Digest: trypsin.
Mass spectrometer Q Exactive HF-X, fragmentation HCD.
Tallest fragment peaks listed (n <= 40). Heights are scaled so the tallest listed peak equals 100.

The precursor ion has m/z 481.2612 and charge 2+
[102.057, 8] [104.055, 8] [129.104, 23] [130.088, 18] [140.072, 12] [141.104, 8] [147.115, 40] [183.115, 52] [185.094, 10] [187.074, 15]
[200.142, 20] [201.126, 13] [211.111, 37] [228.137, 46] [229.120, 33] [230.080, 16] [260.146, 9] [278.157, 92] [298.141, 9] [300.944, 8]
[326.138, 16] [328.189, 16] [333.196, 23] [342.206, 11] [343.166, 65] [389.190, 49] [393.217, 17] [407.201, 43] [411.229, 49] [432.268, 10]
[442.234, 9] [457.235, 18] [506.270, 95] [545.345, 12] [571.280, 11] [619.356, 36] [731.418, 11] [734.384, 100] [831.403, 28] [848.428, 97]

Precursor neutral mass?
By the relation M = (m/z − 1.00728) × 2, M is 960.508 Da.

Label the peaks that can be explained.
- 102.057: immonium E
- 104.055: immonium M
- 129.104: y1-18
- 130.088: y1-17
- 147.115: y1
- 200.142: a2
- 201.126: DI-28 internal
- 211.111: b2-17
- 228.137: b2
- 229.120: DI internal
- 230.080: ND internal
- 260.146: y2-18
- 278.157: y2
- 326.138: b3-17
- 328.189: DIV internal
- 342.206: IVE internal
- 343.166: b3
- 389.190: y3-18
- 407.201: y3
- 442.234: NDIV internal
- 457.235: DIVE internal
- 506.270: y4
- 619.356: y5
- 734.384: y6
- 831.403: y7-17
- 848.428: y7

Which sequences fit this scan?
LNDIVEMK
Estimated probability: 0.99

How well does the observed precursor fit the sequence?
The calculated m/z is 481.2548, so the error is +13.3 ppm.

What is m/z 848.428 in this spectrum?
The peak at m/z 848.428 belongs to y7, i.e. the last 7 residues (NDIVEMK), charge 1+.

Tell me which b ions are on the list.
b2 and b3.